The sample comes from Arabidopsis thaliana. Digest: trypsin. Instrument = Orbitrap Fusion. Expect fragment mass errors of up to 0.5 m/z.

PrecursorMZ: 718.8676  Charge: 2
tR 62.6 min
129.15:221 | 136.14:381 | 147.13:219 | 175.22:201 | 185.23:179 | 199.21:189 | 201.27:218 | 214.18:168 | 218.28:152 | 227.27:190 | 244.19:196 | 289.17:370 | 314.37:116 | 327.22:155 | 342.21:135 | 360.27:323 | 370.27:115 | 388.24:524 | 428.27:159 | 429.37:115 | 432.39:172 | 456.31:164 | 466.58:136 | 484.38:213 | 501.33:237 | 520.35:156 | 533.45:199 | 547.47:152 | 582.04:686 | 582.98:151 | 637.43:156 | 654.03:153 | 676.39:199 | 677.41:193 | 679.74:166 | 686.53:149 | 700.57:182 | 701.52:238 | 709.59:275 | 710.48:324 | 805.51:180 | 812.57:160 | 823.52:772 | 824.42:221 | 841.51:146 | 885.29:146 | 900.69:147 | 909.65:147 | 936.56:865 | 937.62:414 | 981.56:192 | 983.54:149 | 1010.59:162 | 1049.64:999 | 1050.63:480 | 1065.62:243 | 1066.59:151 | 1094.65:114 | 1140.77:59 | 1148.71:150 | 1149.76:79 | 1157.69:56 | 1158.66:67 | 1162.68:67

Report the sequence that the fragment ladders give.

The precursor at m/z 718.8676 with charge 2+ has a neutral mass of 1435.721 Da.

y series, reading in from the C-terminus, initial value water plus a proton (19.018):
y2 218.28: +199.26 = maybe A + K/Q; order not shown
y4 432.39: +214.11 = maybe D + V, or L/I + T; order not shown
y5 547.47: +115.08 = D
y6 676.39: +128.92 = E
y7 823.52: +147.13 = F
y8 936.56: +113.04 = L/I
y9 1049.64: +113.08 = L/I
y10 1148.71: +99.07 = V
What is left from the last y ion to MH+: 288.02 = maybe C(+57.02) + K/Q; order not shown

b ladder (N-terminus first), start = proton (1.007):
b2 175.22: +174.21 = maybe S + S
b3 289.17: +113.95 = N
b4 388.24: +99.07 = V
b5 501.33: +113.09 = L/I

From these steps alone: <gap 174.21>NVLLFED<gap 214.11><gap 199.26>. Read L as L or I.

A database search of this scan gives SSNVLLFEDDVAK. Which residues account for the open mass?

SS accounts for the 174.21 gap (calc. 174.064).
DV accounts for the 214.11 gap (calc. 214.095).
AK accounts for the 199.26 gap (calc. 199.132).
Whole peptide: calculated 1435.719 Da, measured 1435.721.

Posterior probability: 99%
Labelled peaks:
218.28  y2
432.39  y4
547.47  y5
676.39  y6
823.52  y7
936.56  y8
1049.64  y9
1148.71  y10
175.22  b2
289.17  b3
388.24  b4
501.33  b5
129.15  y1-H2O
370.27  b4-H2O
484.38  b5-NH3
360.27  a4
147.13  y1 or a2
824.42  y7 isotope
937.62  y8 isotope
1050.63  y9 isotope
1149.76  y10 isotope